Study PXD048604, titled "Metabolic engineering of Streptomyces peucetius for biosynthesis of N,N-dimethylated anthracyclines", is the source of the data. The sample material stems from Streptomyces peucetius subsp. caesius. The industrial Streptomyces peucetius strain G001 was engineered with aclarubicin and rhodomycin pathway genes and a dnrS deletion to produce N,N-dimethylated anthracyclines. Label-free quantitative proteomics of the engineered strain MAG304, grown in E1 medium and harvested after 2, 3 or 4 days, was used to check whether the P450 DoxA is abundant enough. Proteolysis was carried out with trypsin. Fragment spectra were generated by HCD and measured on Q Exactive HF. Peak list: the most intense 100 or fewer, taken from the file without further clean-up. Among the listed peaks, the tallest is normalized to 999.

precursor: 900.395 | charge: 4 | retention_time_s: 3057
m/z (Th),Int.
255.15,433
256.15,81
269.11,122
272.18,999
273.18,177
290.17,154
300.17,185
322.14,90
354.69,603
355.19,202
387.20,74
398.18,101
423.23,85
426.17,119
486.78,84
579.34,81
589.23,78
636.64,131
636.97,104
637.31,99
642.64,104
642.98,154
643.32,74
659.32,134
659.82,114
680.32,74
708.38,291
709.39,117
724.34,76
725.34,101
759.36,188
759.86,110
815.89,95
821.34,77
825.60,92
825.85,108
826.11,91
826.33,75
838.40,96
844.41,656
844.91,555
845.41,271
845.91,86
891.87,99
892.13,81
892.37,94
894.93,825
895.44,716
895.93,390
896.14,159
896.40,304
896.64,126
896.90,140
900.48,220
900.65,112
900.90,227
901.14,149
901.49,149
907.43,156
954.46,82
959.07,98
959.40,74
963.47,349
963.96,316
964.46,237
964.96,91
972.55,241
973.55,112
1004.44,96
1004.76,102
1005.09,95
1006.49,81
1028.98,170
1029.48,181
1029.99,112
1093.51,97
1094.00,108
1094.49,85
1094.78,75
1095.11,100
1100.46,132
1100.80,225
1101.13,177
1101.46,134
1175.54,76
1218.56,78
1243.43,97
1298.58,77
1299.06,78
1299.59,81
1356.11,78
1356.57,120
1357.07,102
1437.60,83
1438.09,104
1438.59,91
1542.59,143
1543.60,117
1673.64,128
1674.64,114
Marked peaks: 423.23 (y3 +FTR); 579.34 (y4 +R); 290.17 (y4^2); 708.38 (y5 +E); 354.69 (y5^2); 659.32 (y10^2); 759.36 (y12^2 +AE); 815.89 (y13^2 +L); 844.41 (y14^2 +G); 894.93 (y15^2 +T); 963.47 (y16^2 +H); 642.64 (y16^3); 1028.98 (y17^2 +M); 1093.51 (y18^2 +E); 1218.56 (y20^2 +SY); 1298.58 (y21^2 +C[+57.0215]); 1437.60 (y23^2 +YD); 1004.44 (y24^3 +H); 1100.46 (y27^3 +SSN); 825.60 (y27^4); 300.17 (b2 +WI); 387.20 (b3 +S); 725.34 (b6 +SNH); 1542.59 (b12); 1673.64 (b13 +M); 907.43 (y7-NH3); 1006.49 (y8-NH3); 954.46 (y16-H2O^2); 272.18 (a2); 896.14 (prec-NH3^4); 269.11 (internal MH); 426.17 (internal SSNH); 273.18 (a2 iso1); 355.19 (y5^2 iso1); 642.98 (y16^3 iso1); 643.32 (y16^3 iso2); 659.82 (y10^2 iso1); 709.39 (y5 iso1); 759.86 (y12^2 iso1); 825.85 (y27^4 iso1); 844.91 (y14^2 iso1); 845.41 (y14^2 iso2); 845.91 (y14^2 iso3); 895.44 (y15^2 iso1); 963.96 (y16^2 iso1); 964.46 (y16^2 iso2); 964.96 (y16^2 iso3); 1029.48 (y17^2 iso1); 1029.99 (y17^2 iso2); 1100.80 (y27^3 iso1); 1101.13 (y27^3 iso2); 1101.46 (y27^3 iso3); 1438.09 (y23^2 iso1); 1438.59 (y23^2 iso2); 1543.60 (b12 iso1); 1674.64 (b13 iso1)
First choice: WISSNHYDC[+57.0215]SYEMHTGLAEMYVTDERFTR
Reliability: 99%
Calculated monoisotopic mass: 3597.5388 Da; Backbone bonds with an ion: 17 of 28; Observed mass: 3597.551 Da